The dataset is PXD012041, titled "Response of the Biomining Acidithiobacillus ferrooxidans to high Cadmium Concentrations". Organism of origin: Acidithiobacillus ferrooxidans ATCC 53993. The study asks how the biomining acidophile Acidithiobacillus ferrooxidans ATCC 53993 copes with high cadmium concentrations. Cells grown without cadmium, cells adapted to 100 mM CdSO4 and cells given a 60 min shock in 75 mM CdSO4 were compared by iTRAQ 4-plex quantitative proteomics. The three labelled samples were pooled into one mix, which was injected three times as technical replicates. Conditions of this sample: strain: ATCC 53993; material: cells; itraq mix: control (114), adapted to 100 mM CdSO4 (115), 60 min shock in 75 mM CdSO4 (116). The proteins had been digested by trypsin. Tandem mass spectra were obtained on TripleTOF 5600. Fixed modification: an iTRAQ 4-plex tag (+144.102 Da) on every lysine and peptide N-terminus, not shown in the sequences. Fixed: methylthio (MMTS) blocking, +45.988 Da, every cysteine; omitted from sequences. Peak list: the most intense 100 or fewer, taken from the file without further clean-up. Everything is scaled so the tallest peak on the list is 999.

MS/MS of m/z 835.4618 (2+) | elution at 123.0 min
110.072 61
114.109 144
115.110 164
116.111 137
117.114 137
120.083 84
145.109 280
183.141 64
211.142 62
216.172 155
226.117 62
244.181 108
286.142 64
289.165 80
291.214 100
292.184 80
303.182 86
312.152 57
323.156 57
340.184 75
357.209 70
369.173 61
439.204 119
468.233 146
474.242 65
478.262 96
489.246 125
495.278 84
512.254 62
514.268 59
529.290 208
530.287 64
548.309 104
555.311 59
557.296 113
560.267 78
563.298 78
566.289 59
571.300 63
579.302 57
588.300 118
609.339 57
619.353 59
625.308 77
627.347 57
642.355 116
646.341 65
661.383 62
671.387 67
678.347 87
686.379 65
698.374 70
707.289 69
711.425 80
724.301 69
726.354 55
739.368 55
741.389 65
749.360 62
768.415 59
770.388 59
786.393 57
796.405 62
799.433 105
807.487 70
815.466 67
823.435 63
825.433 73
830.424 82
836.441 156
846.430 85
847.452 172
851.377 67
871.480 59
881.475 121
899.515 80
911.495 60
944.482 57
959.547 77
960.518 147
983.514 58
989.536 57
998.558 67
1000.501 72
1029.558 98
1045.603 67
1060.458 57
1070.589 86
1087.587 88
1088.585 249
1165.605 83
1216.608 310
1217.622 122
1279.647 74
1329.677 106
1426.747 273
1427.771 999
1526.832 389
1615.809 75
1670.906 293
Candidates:
1. VPIEQLGFLPEQR, probable
Modified residues: only the fixed ones; Molecular formula: C74[13C]3H124N19[15N]O21; Monoisotopic mass: 1668.9321 Da
Peak identities: 303.182 -> y2 +QR | 529.290 -> y4 +PE | 642.355 -> y5 +L | 959.547 -> y8 +LGF | 1087.587 -> y9 +Q | 1426.747 -> y12 +PIE | 244.181 -> b1 +V | 711.425 -> b5 | 512.254 -> y4-NH3 | 1070.589 -> y9-NH3 | 807.487 -> b6-NH3 | 120.083 -> F immonium | 114.109 -> reporter | 115.110 -> reporter | 116.111 -> reporter | 117.114 -> reporter